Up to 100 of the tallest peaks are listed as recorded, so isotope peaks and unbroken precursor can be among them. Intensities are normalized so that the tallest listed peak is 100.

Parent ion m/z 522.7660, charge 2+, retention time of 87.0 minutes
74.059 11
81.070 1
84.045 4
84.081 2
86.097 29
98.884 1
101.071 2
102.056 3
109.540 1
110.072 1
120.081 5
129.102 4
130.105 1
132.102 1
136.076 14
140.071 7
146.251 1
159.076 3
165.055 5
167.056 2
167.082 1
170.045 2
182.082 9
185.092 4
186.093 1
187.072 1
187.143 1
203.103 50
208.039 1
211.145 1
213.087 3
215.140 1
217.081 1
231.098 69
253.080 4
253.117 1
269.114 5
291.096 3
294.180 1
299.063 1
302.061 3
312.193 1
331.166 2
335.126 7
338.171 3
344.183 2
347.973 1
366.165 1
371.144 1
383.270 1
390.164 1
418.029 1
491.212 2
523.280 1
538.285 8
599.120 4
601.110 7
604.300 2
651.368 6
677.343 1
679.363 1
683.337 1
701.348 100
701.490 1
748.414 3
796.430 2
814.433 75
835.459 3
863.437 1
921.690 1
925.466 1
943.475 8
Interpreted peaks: none
Sequences that fit: no peptide assigned
Measured neutral mass: 1043.517 Da

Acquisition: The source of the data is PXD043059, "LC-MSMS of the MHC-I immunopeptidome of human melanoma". organism=Homo sapiens. Sample conditions: extract: MHC class I immunoprecipitated peptides. The peptides went into the measurement without being digested by a protease. The data come from orbitrap.